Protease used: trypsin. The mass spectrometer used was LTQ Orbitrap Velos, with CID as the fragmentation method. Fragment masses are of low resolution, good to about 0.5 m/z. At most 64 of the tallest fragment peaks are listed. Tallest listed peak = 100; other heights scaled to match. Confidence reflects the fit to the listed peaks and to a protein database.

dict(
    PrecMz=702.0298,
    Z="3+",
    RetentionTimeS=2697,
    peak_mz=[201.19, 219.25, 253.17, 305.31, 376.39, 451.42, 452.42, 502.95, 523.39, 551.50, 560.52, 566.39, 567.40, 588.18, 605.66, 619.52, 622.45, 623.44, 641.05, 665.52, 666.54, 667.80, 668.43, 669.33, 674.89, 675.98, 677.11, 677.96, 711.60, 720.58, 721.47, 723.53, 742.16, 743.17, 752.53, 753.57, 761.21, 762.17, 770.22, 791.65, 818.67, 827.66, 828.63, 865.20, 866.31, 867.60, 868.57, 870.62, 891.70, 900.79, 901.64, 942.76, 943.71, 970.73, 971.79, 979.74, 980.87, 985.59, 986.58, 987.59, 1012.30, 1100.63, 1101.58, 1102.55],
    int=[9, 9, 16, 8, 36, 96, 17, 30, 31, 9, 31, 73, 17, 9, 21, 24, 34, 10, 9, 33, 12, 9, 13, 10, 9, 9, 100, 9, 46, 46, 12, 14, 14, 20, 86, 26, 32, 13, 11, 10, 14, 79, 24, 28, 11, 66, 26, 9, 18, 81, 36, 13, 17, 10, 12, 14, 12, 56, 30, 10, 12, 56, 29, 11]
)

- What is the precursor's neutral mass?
  The calculation (m/z − 1.00728) × 3 returns 2103.068 Da.

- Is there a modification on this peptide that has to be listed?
  Yes, the following: an iTRAQ 8-plex tag on the N-terminus and an iTRAQ 8-plex tag on K13.

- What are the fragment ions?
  {"b9++": 677.11, "y1": 451.42, "y4": 752.53, "b12++": 827.66, "y2": 566.39, "y5": 867.60, "b6": 985.59, "b7": 1100.63, "b10++": 720.58, "b10-H2O++": 711.60, "b1": 376.39, "b3": 622.45, "y3": 665.52, "b2": 523.39, "y7++": 560.52, "b6 M+1": 986.58, "y6++": 502.95, "b7 M+1": 1101.58, "y12++": 865.20, "y4 M+1": 753.57, "y5 M+1": 868.57, "b8++": 619.52, "y1 M+1": 452.42, "y2 M+1": 567.40, "b4": 723.53, "y10++": 742.16, "b12-H2O++": 818.67, "y3 M+1": 666.54, "b11++": 770.22, "b3 M+1": 623.44, "y11++": 791.65, "b5": 870.62}

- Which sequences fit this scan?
  (itraq8)-AFVTFDDHDSVDK(itraq8) (99%)

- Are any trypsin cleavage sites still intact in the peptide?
  No missed sites.

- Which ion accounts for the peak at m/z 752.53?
  m/z 752.53: y4, the last 4 residues (SVDK), charge 1+.

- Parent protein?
  Heterogeneous nuclear ribonucleoprotein A1 (Hnrnpa1, P04256, Rattus norvegicus), residues 149 to 161 (not unique: other genes encoding it, 1).

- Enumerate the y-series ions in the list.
  y1, y2, y3, y4, y5, y6, y7, y10, y11 and y12.